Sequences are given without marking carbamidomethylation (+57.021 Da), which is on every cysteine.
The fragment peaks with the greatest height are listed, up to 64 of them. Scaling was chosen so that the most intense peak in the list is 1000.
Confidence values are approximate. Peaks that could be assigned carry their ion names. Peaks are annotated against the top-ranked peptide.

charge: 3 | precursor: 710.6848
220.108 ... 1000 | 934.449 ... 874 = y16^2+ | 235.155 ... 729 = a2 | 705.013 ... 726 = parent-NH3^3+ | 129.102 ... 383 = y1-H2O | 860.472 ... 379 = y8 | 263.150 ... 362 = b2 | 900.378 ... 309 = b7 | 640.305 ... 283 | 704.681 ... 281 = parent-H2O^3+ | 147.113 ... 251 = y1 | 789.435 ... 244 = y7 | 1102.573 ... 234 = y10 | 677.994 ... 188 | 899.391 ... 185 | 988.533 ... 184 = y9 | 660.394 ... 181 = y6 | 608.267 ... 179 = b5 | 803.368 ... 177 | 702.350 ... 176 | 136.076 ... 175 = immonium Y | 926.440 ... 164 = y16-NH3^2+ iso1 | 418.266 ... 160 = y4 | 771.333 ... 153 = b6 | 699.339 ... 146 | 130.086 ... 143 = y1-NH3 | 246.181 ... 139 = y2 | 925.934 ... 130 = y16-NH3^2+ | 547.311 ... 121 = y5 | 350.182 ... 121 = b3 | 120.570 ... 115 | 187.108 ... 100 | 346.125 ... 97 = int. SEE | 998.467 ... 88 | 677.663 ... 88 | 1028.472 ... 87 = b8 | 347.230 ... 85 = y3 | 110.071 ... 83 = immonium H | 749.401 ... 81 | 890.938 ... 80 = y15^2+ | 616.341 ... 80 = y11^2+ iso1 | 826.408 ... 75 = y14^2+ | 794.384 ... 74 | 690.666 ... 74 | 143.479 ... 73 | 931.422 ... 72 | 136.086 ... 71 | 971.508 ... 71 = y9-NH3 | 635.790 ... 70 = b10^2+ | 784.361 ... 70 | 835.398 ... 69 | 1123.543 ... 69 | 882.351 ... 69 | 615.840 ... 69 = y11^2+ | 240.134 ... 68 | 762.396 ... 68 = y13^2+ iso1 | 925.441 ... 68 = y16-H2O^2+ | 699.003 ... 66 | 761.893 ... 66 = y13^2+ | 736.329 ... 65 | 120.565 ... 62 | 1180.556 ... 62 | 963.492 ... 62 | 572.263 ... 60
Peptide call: [Delta:H(2)C(2)]-VHSEEYEKNQAEIEATVK (fairly high, 85%)
Calculated monoisotopic mass: 2129.0277 Da
Backbone bonds with an ion: 16 of 17
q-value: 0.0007
Protein: Mitotic chromosome and X-chromosome-associated protein mix-1 (mix-1, Q09591)
Organism: Caenorhabditis elegans

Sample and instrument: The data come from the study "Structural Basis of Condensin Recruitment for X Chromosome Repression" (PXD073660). The sample was taken from Caenorhabditis elegans. Experimental condition: treatment: BS3 cross-linking; dose: 0.5 mM BS3; extract: in-gel trypsin digest of cross-linked bands. The sample was digested using trypsin. The spectra were recorded on Orbitrap Ascend.